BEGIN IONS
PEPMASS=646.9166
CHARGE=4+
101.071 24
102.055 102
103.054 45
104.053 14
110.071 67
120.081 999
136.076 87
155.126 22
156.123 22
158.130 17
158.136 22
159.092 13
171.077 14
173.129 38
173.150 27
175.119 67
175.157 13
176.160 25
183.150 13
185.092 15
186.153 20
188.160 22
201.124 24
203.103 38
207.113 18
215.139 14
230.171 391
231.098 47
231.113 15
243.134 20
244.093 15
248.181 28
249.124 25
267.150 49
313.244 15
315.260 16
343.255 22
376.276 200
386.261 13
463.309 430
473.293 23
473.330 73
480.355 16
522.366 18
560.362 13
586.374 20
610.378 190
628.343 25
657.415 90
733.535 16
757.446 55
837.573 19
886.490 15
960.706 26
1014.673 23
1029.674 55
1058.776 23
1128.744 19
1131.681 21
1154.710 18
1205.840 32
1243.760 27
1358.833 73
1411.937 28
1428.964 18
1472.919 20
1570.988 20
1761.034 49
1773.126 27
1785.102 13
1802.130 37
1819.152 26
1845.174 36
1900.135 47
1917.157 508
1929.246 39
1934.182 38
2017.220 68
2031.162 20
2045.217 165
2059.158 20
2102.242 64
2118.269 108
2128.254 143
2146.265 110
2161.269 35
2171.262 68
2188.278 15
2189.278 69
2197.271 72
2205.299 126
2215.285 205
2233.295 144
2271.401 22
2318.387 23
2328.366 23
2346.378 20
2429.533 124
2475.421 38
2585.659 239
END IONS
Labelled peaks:
| m/z | ion |
|---|---|
| 376.276 | y_1 |
| 473.330 | y_2 |
| 560.362 | y_3 |
| 657.415 | y_4 |
| 1014.673 | y_5 |
| 343.255 | b_1 |
| 1029.674 | b_5 |
| 1128.744 | b_6 |
| 1358.833 | b_8 |
| 1570.988 | b_10 |
| 315.260 | a_1 |
| 102.055 | E immonium |
| 230.171 | intact tag |
Peptide: [TMT6plex]-ISK[TMT6plex]LEVTEIVK[TMT6plex]PSPK[TMT6plex], 90%
Modifications: a TMT 6/10/11-plex tag on the N-terminus, a TMT 6/10/11-plex tag on K3, a TMT 6/10/11-plex tag on K11 and a TMT 6/10/11-plex tag on K15; Elemental formula: C108[13C]16H214N22[15N]4O31; Matched intensity: 16%; Backbone bonds with an ion: 9 of 14; Residues the ladder does not order: S2-E5, T7-E8, I9-V10

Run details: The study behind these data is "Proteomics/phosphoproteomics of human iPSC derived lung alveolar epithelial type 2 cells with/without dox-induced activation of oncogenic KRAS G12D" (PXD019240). Organism of origin: Homo sapiens. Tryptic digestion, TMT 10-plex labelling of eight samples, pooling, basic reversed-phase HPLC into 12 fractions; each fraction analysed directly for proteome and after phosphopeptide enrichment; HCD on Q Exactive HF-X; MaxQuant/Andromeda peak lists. Recorded for this sample: strain: iPSC line with NKX2-1 GFP and SFTPC tdTomato reporters; material: iPSC-derived alveolar epithelial type 2 cells; genotype: doxycycline-inducible KRAS G12D in AAVS1; extract: whole proteome; tmt mix: doxycycline vs vehicle. The enzyme used for digestion was trypsin. Data acquired on Q Exactive HF-X. Fragment peaks have been charge-reduced to 1+ wherever their charge could be determined.